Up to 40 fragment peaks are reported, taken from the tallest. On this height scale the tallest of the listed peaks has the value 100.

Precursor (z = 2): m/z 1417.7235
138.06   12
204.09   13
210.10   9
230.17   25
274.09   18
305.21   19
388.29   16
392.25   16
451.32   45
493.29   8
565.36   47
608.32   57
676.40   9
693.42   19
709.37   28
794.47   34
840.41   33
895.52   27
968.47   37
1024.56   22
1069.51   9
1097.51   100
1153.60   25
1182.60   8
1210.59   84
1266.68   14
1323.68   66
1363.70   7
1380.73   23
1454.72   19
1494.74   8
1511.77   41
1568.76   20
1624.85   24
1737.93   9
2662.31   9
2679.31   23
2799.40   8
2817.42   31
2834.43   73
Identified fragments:
m/z 1097.51: b7
m/z 1210.59: b8
m/z 2834.43: prec
m/z 1323.68: b9
m/z 608.32: b3
m/z 565.36: y2
m/z 451.32: y1
m/z 1511.77: y10
m/z 968.47: b6
m/z 794.47: y4
m/z 840.41: b5
m/z 709.37: b4
m/z 895.52: y5
m/z 1153.60: y7
m/z 1624.85: y11
m/z 1380.73: y9
m/z 1024.56: y6
m/z 1568.76: b11
m/z 693.42: y3
m/z 305.21: whole tag
m/z 1454.72: b10
m/z 392.25: b1
m/z 1266.68: y8
m/z 1737.93: y12
m/z 676.40: y3-17
m/z 1069.51: a7
m/z 1182.60: a8
m/z 1494.74: y10-17
m/z 493.29: b2
m/z 1363.70: y9-17
Match: [+304.2071]-STDTMQEIIMNLEETTQNK[+304.2071]
Certainty: 0.99
PTMs: a TMTpro tag on the N-terminus and a TMTpro tag on K19
Chemical formula: C106[13C]14H202N26[15N]4O43S2
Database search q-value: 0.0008
From protein: A-kinase anchor protein 12 isoform X1 (AKAP12, A0A9F3QTQ0)
Protein's organism: Python bivittatus
Order not shown by the fragments: none

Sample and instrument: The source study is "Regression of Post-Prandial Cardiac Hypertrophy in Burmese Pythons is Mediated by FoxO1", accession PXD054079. The specimen is from Python bivittatus. The digesting enzyme was trypsin. What were the spectra measured on? Q Exactive HF-X. Multiply charged fragments may be listed at their singly charged m/z, since the data were charge-deconvoluted.